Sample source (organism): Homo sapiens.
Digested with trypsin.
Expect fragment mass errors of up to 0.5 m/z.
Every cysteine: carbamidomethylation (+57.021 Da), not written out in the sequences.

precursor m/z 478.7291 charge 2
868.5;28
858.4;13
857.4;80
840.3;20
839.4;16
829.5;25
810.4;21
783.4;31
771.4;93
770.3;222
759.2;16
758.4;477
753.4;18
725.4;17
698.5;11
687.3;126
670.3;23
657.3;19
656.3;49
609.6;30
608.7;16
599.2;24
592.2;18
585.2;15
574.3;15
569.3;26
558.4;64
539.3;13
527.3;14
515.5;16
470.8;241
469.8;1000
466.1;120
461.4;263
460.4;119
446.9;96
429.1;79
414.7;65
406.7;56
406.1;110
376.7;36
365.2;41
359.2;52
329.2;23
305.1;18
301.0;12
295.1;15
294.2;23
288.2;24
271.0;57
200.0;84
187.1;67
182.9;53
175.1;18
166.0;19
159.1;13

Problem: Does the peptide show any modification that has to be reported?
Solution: Modified: yes (oxidation to kynurenine on W4 and oxidation on M7).

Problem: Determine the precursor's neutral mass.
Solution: The expression (m/z − 1.00728) × 2 evaluates to 955.444 Da.

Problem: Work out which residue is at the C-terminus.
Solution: Residue: lysine (K).

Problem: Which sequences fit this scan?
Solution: VSNW[+3.9949]TAM[+15.9949]K (90%)

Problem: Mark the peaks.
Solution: 187.1 (b2) | 294.2 (y2) | 365.2 (y3) | 376.7 (y6-H2O++) | 429.1 (y7++) | 466.1 (y4) | 469.8 (prec-H2O++) | 592.2 (b5) | 656.3 (y5) | 657.3 (y5 isotope) | 770.3 (y6) | 771.4 (y6 isotope) | 810.4 (b7) | 857.4 (y7) | 858.4 (y7 isotope)

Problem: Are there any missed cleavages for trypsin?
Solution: Zero.

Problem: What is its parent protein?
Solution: Transformation/transcription domain-associated protein (TRRAP, Q9Y4A5), residues 2859 to 2866.